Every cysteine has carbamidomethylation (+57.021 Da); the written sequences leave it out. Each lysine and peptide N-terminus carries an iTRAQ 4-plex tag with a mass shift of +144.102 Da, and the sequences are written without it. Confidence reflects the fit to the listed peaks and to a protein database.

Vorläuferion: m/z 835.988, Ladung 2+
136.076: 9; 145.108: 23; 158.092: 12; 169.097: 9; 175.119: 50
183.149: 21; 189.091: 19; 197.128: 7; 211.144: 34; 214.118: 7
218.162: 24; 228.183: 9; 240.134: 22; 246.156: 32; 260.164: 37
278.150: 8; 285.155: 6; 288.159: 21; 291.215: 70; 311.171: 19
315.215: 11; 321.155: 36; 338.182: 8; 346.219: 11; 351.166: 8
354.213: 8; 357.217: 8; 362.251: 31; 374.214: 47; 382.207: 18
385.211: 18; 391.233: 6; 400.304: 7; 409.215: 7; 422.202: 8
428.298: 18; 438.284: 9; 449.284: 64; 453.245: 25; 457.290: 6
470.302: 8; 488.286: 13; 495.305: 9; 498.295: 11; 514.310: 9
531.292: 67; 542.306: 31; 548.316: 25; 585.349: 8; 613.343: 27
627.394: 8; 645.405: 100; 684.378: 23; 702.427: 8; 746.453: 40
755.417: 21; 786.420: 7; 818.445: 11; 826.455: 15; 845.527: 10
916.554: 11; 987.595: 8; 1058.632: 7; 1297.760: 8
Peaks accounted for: 291.215: y1 | 362.251: y2 | 449.284: y3 | 645.405: y5 | 746.453: y6 | 845.527: y7 | 916.554: y8 | 987.595: y9 | 1058.632: y10 | 1297.760: y13 | 246.156: b1 | 374.214: b2 | 542.306: b4 | 613.343: b5 | 684.378: b6 | 755.417: b7 | 826.455: b8 | 627.394: y5-H2O | 218.162: a1 | 346.219: a2 | 514.310: a4 | 585.349: a5 | 169.097: PA internal | 197.128: PV internal | 214.118: AAA internal | 240.134: PAA internal | 285.155: AAAA internal | 311.171: PAAA internal | 382.207: PAAAA internal | 385.211: TPVS internal | 453.245: PAAAAA internal | 145.108: intact tag
Ranking:
1) TQPAAAAAVTPVSAK	very high
PTMs: only the fixed ones | Calculated mass: 1669.9607 Da | Bond coverage: 12 of 14 | Protein match: Golgi-associated RAB2B interactor protein 3 (Garin3, Q5STT6) | Protein positions: 242-256 | Precursor neutral mass: 1669.961 Da

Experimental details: The material is from Mus musculus. The sample: material: sperm; itraq mix: Cmtm4 knockout and wild type. Digest: trypsin. Spectra from Q Exactive.